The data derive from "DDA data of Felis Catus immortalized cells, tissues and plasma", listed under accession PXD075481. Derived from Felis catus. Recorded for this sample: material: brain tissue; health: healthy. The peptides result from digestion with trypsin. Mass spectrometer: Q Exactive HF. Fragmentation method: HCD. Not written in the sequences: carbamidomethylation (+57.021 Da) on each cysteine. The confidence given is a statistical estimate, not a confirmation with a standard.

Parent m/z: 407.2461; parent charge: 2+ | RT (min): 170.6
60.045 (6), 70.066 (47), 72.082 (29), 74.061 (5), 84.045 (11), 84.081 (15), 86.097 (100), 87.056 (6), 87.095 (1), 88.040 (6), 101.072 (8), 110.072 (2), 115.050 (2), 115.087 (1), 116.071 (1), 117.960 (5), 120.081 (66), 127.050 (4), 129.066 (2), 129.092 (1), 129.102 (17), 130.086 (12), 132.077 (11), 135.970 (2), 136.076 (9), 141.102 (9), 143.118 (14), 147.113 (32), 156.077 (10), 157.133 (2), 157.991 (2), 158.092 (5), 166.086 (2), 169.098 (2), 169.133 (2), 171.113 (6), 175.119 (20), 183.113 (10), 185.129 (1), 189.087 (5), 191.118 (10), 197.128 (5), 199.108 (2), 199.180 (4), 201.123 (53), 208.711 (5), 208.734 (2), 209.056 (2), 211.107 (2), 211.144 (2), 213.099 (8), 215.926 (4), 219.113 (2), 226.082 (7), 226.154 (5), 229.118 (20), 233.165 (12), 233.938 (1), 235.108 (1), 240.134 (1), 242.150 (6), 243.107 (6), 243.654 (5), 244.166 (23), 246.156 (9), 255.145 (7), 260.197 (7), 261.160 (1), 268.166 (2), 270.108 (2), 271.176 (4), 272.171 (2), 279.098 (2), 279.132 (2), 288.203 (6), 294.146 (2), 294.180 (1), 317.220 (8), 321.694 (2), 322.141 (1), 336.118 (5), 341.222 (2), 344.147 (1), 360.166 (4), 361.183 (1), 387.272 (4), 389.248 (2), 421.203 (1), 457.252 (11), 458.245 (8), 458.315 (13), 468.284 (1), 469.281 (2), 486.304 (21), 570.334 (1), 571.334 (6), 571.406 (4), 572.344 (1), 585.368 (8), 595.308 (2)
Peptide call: QLGAVTPK
Conf.: outside chance
Could also be: DIVPTLR [outside chance]
Precursor neutral mass: 812.478 Da
What each peak is under the best match: Imm-L/I (86.097), Imm-P (70.066), y1 (147.113), Imm-V (72.082), y2 (244.166), y1-H2O (129.102), Imm-K-NH3 (84.081), y1-NH3 (130.086), Imm-Q-NH3 (84.045), a1 (101.072), b2 (242.150), Imm-T (74.061), y2-H2O (226.154), a3 (271.176), internal LGAV (341.222), b5 (469.281), b6 (570.334), y6 (572.344)